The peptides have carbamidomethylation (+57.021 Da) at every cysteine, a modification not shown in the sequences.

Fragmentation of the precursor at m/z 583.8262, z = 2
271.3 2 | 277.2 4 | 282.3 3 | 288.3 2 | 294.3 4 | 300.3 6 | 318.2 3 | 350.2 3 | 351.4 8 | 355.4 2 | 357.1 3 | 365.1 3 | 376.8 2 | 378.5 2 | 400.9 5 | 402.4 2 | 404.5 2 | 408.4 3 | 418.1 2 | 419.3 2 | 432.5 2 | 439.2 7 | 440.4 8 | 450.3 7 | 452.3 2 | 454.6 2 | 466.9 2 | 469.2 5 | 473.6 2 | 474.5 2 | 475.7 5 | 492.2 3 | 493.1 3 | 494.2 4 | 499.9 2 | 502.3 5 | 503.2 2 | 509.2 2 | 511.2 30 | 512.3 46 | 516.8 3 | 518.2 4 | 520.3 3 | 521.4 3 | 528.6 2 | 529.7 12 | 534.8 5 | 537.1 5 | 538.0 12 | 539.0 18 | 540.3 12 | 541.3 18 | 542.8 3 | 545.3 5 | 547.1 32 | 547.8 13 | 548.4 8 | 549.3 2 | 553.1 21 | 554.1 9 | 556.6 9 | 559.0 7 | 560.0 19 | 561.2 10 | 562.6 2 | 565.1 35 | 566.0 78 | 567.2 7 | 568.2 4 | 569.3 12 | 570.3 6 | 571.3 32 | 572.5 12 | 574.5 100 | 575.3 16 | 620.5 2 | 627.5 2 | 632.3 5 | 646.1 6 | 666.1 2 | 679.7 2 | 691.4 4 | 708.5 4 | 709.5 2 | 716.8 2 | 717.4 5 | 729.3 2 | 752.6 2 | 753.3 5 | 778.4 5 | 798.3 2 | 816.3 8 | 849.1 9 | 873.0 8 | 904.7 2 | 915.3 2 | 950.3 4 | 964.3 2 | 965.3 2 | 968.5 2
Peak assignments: 351.4 -> y3 +GLR(+6.02), 450.3 -> y4 +V, 521.4 -> y5 +A, 691.4 -> y7 +AV, 778.4 -> y8 +S, 547.1 -> b6, 646.1 -> b7 +V, 717.4 -> b8 +A, 816.3 -> b9 +V, 798.3 -> b9-H2O, 968.5 -> b11-H2O, 574.5 -> precursor-H2O++
Sequences that fit:
1. DTTASAVAVGLR(+6.02)	99%
Molecular formula: C42[13C]6H85N15O18; Precursor error: -1.7 ppm; Share of listed intensity explained: 22%; Bond coverage: 6 of 11; Taxon: Mus musculus

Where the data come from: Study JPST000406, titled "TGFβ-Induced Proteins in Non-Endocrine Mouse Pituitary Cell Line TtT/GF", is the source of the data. organism=Mus musculus. Experimental condition: strain: TtT/GF; material: cultured cells; silac mix: vehicle (light) and TGFβ (heavy); fraction: fraction 6. Protease for the digest: trypsin. Source instrument: LTQ Orbitrap. Fragments were measured at unit resolution, so match them within 0.5 m/z.